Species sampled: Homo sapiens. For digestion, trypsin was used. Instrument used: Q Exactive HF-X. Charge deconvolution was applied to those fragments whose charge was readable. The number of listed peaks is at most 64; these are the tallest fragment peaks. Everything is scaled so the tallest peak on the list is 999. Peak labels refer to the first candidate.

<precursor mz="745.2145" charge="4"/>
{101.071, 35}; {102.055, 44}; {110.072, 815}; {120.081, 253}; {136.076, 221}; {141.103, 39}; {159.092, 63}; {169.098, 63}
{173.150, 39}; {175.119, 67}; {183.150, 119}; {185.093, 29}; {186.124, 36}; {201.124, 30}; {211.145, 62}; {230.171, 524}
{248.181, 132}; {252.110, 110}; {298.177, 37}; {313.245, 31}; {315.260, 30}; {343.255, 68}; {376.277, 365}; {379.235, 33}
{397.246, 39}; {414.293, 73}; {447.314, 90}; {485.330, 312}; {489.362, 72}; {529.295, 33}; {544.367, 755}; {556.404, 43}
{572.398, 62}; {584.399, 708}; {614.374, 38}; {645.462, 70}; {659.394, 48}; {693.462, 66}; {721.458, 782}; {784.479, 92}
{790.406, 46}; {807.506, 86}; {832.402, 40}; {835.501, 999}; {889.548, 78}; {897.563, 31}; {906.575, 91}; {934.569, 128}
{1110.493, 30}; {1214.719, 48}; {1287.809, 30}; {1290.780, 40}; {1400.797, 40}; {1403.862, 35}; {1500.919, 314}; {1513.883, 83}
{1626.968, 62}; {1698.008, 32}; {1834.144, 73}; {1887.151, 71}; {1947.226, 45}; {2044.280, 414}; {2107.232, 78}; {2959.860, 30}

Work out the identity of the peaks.
- y1 +K(tmt), 376.28
- y2 +A, 447.31
- y3 +P, 544.37
- y4 +D, 659.39
- y15, 1834.14
- y16 +L, 1947.23
- y17 +P, 2044.28
- b1 +(tmt)-I, 343.26
- b2 +A, 414.29
- b3 +A, 485.33
- b4 +V, 584.40
- b5 +H, 721.46
- b6 +N, 835.50
- b7 +V, 934.57
- y11-18, 1403.86
- b10-17, 1214.72
- a1, 315.26
- a4, 556.40
- a5, 693.46
- a6, 807.51
- a7, 906.58
- internal PA-28, 141.10
- internal PA, 169.10
- internal PL-28, 183.15
- internal PS, 185.09
- internal LS, 201.12
- internal PL, 211.15
- internal HN, 252.11
- internal PLS, 298.18
- internal VPLS, 397.25
- immonium H, 110.07
- intact tag, 230.17

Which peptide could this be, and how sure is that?
(tmt)-IAAVHNVPLSVLIRPLPSVLDPAK(tmt)
Confidence in the match: 99%

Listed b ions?
b1, b2, b3, b4, b5, b6 and b7.